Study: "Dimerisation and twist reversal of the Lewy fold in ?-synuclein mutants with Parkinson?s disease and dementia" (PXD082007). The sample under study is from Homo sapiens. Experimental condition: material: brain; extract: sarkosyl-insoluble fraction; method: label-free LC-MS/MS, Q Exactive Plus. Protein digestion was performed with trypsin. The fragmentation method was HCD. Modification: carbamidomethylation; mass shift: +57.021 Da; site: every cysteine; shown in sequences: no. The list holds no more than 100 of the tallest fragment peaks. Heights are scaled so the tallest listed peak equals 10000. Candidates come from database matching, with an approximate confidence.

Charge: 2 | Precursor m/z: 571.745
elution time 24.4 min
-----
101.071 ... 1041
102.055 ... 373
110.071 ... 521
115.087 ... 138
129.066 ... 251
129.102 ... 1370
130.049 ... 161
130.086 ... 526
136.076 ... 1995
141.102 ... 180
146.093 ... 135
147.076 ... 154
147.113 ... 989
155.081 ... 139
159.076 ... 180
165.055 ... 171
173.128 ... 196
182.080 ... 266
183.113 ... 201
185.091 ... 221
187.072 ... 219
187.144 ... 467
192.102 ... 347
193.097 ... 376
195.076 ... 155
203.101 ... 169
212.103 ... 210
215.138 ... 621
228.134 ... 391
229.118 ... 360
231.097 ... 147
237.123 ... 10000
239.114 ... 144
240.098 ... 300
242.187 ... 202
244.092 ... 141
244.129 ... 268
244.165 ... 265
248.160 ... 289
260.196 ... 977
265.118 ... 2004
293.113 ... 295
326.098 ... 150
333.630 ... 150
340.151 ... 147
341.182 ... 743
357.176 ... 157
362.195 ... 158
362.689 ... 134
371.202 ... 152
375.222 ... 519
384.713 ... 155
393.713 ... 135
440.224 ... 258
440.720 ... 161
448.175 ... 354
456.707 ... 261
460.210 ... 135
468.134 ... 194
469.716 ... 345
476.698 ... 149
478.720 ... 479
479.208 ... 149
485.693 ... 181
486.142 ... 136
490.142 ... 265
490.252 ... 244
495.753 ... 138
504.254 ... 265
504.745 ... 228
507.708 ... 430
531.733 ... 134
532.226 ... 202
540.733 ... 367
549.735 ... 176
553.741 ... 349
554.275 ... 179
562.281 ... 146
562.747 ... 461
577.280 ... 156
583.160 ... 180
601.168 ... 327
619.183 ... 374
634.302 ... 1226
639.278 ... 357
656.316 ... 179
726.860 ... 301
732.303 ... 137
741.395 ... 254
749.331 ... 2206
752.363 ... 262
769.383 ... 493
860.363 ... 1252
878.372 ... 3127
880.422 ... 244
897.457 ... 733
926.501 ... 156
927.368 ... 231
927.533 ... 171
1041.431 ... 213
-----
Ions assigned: imm E = 102.055, y1-H2O = 129.102, y1-NH3 = 130.086, imm Y = 136.076, y1 = 147.113, int DL = 229.118, a2 = 237.123, y2-H2O = 242.187, y2 = 260.196, b2 = 265.118, int YE = 293.113, y3 = 375.222, y4 = 490.252, y5 = 577.280, y6 = 634.302, y7-NH3 = 732.303, y7 = 749.331, y8-H2O = 860.363, y8 = 878.372, y9 = 1041.431
Suggested sequence: TYEDGSDDLK
Estimated probability: 0.99
Calculated mass: 1141.4775 Da; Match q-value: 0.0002; Protein: Drebrin (DBN1, Q16643); Protein positions: 33-42; Organism: Homo sapiens